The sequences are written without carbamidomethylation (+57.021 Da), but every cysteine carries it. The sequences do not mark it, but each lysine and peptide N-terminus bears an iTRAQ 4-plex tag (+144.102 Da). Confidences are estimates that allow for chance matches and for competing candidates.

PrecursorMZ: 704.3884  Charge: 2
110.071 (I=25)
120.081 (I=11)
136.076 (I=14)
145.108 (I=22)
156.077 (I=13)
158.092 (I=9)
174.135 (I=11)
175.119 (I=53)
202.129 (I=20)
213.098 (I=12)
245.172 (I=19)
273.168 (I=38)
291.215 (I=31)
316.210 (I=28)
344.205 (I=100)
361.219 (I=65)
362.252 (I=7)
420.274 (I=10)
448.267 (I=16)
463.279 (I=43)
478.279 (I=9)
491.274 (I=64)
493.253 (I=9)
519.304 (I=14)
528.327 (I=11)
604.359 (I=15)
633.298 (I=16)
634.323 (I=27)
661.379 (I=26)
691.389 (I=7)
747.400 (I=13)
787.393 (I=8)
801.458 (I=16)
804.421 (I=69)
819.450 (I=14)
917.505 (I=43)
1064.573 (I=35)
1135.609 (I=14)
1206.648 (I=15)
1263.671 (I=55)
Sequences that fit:
#1 GAAFLGLGTDSVR (0.99)
Mods: only the fixed ones | Chemical formula: C59[13C]3H102N17[15N]O19 | Theoretical neutral mass: 1406.7640 Da | Backbone bonds with an ion: 8 of 12 | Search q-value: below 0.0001 | From protein: Cysteine sulfinic acid decarboxylase (Csad, Q9DBE0) | Location: 197-209
What each peak is:
- immonium F, 120.081
- intact tag, 145.108
- y1-NH3, 158.092
- a1, 174.135
- y1, 175.119
- b1, 202.129
- a2, 245.172
- b2, 273.168
- a3, 316.210
- b3, 344.205
- y3, 361.219
- a4, 463.279
- b4, 491.274
- b5, 604.359
- b6, 661.379
- y7, 747.400
- y8-NH3, 787.393
- y8, 804.421
- y9, 917.505
- y10, 1064.573
- y11, 1135.609
- y12, 1206.648

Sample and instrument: organism=Mus musculus. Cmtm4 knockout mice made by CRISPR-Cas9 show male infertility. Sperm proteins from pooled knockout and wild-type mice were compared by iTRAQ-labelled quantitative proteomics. Digest: trypsin. Instrument for these spectra: Q Exactive.